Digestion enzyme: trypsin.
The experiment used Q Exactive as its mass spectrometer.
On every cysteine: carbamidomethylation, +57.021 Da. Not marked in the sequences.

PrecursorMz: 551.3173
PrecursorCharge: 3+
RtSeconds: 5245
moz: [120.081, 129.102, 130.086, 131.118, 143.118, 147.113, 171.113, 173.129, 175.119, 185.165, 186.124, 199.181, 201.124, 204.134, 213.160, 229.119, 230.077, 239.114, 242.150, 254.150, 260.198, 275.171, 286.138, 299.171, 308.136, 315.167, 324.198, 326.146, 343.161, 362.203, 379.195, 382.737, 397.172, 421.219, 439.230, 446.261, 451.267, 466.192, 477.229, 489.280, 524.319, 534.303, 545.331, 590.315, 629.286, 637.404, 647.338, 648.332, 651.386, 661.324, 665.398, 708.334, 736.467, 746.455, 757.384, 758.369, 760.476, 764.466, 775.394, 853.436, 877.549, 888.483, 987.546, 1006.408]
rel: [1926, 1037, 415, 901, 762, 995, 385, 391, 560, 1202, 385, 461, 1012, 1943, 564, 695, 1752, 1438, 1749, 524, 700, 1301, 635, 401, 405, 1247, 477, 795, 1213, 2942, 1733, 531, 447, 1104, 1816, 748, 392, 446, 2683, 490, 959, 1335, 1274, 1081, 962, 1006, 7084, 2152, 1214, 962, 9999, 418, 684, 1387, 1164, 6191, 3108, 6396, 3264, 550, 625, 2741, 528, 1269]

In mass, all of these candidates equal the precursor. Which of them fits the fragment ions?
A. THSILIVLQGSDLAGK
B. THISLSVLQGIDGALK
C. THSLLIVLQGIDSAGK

Which one? C, THSLLIVLQGIDSAGK.

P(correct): 99%
Matched peaks: y1 = 147.113; y2 = 204.134; y3 = 275.171; y4 = 362.203; y5 = 477.229; y6 = 590.315; y7 = 647.338; y8 = 775.394; y9 = 888.483; y10 = 987.546; b2 = 239.114; b3 = 326.146; b4 = 439.230; b6 = 665.398; b7 = 764.466; b7^2+ = 382.737; b8 = 877.549; y1-H2O = 129.102; y1-NH3 = 130.086; y2-H2O = 186.124; y7-H2O^2+ = 315.167; y8-H2O = 757.384; y8-NH3 = 758.369; y8-H2O^2+ = 379.195; b3-H2O = 308.136; b4-H2O = 421.219; b5-H2O = 534.303; b6-H2O^2+ = 324.198; b7-H2O = 746.455; a6 = 637.404; a7 = 736.467; internal GI-CO = 143.118; internal GI = 171.113; internal SL-CO = 173.129; internal IV-CO = 185.165; internal SL = 201.124; internal IV = 213.160; internal ID = 229.119; internal LQ = 242.150; internal GID = 286.138; internal LQG = 299.171; internal HSLL = 451.267